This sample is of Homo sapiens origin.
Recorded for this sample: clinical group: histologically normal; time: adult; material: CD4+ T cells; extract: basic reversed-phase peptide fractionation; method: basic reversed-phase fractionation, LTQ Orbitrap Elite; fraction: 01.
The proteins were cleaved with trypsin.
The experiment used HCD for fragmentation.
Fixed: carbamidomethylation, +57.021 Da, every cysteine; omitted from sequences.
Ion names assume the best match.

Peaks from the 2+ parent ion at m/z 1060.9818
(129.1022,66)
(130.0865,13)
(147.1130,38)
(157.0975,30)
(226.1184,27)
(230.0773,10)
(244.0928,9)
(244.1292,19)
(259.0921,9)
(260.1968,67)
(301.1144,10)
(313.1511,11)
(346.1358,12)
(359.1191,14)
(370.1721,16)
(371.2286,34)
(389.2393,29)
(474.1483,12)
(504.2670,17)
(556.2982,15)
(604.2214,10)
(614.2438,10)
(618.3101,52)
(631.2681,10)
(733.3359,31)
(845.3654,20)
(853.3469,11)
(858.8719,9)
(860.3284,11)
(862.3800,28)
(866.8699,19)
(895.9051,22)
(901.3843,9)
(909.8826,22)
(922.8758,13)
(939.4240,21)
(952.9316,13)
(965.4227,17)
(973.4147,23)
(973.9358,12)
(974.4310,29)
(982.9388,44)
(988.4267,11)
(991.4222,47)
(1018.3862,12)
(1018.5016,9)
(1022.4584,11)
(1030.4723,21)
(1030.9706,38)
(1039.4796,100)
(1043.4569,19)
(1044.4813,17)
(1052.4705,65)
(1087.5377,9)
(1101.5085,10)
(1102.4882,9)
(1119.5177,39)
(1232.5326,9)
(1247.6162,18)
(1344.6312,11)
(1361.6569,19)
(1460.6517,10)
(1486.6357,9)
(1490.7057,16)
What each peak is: y1 147.1130, y2 260.1968, y3 389.2393, y4 504.2670, y5 618.3101, y6 733.3359, y7 862.3800, y8 991.4222, y9 1119.5177, y10 1247.6162, y11 1361.6569, y12 1490.7057, y15++ 895.9051, y16++ 939.4240, y17++ 982.9388, b1 157.0975, b2 244.1292, b6 631.2681, b15++ 866.8699, y1-NH3 130.0865, y3-H2O 371.2286, y8-H2O 973.4147, y9-H2O 1101.5085, y9-NH3 1102.4882, y11-NH3 1344.6312, y17-H2O++ 973.9358, y17-NH3++ 974.4310, b2-H2O 226.1184, b3-H2O 313.1511, b4-H2O 370.1721, b6-NH3 614.2438, b13-NH3 1486.6357, b16-NH3++ 922.8758, a1 129.1022, precursor-NH3++ 1052.4705, DN internal 230.0773, NE internal 244.0928, EE internal 259.0921, GNE internal 301.1144, SSGN internal 346.1358, EDN internal 359.1191, EDND internal 474.1483
Leading candidate: (+43.01)-LSSGNEENKKEEDNDEIK
Confidence in the match: 99%
Modifications: carbamylation on the N-terminus
Monoisotopic mass: 2119.9506 Da
Mass error: -0.7 ppm
Matched intensity: 71%
Backbone bonds with an ion: 15 of 17
Source protein: Cysteine and histidine-rich domain-containing protein 1 (CHORDC1, Q9UHD1)
Order not fixed by the main ion series: G4-E6